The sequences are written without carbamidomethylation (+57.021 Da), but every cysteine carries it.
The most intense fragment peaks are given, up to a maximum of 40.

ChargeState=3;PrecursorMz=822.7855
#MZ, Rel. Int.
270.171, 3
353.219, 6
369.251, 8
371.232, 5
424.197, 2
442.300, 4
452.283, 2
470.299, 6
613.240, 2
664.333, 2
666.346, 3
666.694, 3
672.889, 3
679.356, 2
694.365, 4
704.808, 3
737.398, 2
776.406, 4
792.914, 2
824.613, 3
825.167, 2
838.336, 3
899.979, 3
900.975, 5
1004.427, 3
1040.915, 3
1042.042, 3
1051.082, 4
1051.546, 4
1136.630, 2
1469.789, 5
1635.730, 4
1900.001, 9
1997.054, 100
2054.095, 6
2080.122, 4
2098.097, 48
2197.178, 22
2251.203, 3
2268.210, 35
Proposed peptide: VVAVTPTTLDLSWLRPQAEVDR
Confidence: probable
PTMs: none; Monoisotopic mass: 2465.3278 Da; Intensity explained: 72%; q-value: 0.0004; Precursor neutral mass: 2465.335 Da; Order not shown by the fragments: T8-L9, L11-R22
Matched peaks:
1997.05,y17
2098.10,y18
2268.21,y20
2197.18,y19
1900.00,y16
369.25,b4
470.30,b5
1469.79,y12
371.23,internal VAVT
899.98,y15^2+
792.91,y13^2+

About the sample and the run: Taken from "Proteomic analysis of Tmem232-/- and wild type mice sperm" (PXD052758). Species: Mus musculus. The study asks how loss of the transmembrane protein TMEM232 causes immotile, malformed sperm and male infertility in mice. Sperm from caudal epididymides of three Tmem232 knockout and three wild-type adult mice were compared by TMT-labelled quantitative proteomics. Recorded for this sample: material: sperm from caudal epididymis; time: 8 weeks old; multiplexed genotypes: Tmem232 knockout and wild type. Proteolysis was carried out with trypsin. These spectra were measured on timsTOF Pro. Multiply charged fragments may be listed at their singly charged m/z, since the data were charge-deconvoluted.